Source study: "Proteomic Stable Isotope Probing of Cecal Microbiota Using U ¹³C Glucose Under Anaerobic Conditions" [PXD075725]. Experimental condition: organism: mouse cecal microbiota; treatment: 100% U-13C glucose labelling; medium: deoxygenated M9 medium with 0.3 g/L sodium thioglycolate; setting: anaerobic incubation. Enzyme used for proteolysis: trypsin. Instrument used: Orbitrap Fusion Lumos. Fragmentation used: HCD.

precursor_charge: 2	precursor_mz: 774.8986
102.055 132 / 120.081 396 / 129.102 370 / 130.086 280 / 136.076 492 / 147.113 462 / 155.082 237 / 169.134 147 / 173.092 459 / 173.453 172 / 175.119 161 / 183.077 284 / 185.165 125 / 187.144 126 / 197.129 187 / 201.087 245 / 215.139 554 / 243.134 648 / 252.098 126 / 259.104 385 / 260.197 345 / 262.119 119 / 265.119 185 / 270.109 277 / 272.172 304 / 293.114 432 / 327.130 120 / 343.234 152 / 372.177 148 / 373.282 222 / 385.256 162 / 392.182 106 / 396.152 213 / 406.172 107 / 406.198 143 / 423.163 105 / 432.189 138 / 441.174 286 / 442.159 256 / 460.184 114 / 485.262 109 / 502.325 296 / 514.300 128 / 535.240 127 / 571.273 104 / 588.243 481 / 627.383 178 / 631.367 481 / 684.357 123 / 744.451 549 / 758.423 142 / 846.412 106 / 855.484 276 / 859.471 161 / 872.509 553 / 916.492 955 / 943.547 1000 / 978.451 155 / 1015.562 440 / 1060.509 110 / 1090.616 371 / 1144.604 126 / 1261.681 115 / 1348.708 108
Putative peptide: EASGNFAQIEEIIK (almost certain, 99%)
Mods: none
Theoretical neutral mass: 1547.7831 Da
Explained intensity: 61%
Backbone bonds with an ion: 11 of 13
Precursor neutral mass: 1547.783 Da
Order not fixed by the main ion series: E1-A2, G4-N5
Peak assignments:
m/z 102.055: a1
m/z 120.081: F immonium
m/z 129.102: y1-H2O
m/z 130.086: y1-NH3
m/z 147.113: y1
m/z 173.092: a2
m/z 183.077: b2-H2O
m/z 201.087: b2
m/z 215.139: internal IE-CO
m/z 243.134: internal IE
m/z 259.104: internal SGN
m/z 260.197: y2
m/z 262.119: internal NF
m/z 270.109: b3-H2O
m/z 327.130: b4-H2O
m/z 372.177: internal IEE
m/z 373.282: y3
m/z 406.172: internal SGNF
m/z 441.174: b5-H2O
m/z 442.159: b5-NH3
m/z 485.262: internal IEEI
m/z 502.325: y4
m/z 588.243: b6-H2O
m/z 631.367: y5
m/z 744.451: y6
m/z 855.484: y7-NH3
m/z 872.509: y7
m/z 943.547: y8
m/z 1090.616: y9
m/z 1261.681: y11
m/z 1348.708: y12